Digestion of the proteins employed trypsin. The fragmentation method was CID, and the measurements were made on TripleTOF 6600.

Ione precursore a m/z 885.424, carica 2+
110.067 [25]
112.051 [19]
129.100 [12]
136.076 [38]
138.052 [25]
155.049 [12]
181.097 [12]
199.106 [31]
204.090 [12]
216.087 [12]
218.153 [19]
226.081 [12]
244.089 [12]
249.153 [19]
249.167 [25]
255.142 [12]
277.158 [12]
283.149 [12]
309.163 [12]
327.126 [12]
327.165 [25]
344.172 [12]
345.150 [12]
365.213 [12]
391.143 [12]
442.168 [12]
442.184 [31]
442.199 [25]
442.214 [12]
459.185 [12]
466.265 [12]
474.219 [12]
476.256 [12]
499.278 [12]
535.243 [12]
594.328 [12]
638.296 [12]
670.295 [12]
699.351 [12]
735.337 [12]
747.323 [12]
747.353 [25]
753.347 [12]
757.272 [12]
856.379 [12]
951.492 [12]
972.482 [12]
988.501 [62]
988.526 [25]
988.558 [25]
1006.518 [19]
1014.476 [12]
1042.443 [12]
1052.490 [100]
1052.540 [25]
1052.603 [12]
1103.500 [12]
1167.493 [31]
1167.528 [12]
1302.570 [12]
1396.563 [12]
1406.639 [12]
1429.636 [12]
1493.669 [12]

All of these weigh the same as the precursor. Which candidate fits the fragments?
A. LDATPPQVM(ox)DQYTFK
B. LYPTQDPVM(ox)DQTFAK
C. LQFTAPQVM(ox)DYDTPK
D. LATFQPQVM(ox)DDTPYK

Select B (LYPTQDPVM(ox)DQTFAK).

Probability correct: 0.99
Fragment assignments: 129.100 y_1-H2O; 136.076 Y immonium; 218.153 y_2; 277.158 b_2; 327.165 int(PTQ); 365.213 y_3; 466.265 y_4; 594.328 y_5; 747.353 y_13^2; 856.379 y_7; 988.501 y_9-CH4SO; 1052.490 y_9; 1167.528 y_10; 1493.669 y_13